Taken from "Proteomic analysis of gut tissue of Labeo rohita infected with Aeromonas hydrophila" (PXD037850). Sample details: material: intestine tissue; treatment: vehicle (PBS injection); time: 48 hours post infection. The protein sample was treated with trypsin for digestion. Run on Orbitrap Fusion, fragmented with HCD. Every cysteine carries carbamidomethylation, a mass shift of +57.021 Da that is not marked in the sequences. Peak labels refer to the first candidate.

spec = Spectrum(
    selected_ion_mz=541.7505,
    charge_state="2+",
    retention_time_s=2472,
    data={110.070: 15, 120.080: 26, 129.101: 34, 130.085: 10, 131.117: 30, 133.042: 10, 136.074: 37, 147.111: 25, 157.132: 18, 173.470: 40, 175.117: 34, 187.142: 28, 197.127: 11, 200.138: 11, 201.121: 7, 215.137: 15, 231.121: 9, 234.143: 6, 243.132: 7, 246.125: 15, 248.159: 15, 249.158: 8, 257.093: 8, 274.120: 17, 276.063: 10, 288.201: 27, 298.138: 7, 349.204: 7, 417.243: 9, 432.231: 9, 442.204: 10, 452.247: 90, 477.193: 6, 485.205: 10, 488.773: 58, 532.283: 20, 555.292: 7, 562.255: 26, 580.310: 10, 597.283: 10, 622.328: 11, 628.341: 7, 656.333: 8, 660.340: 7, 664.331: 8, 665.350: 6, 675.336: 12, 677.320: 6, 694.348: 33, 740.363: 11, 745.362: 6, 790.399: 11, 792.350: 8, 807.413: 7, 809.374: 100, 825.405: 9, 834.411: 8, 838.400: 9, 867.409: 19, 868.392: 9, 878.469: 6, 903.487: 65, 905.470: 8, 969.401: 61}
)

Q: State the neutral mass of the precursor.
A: 1081.486 Da, where the mass equals 2 times (m/z − 1.00728).

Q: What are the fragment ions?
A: 133.04 -> immonium C(cam), 136.07 -> immonium Y, 175.12 -> y1, 246.13 -> a2, 274.12 -> b2, 288.20 -> y2, 417.24 -> y3, 485.21 -> y7++, 580.31 -> y4, 677.32 -> y5-NH3, 694.35 -> y5, 792.35 -> y6-NH3, 809.37 -> y6, 969.40 -> y7

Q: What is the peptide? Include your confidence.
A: LCDNYEIR
Estimated confidence: very strong

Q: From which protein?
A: Heterogeneous nuclear ribonucleo R (ROHU_037093, A0A498M4Z7), residues 224 to 231.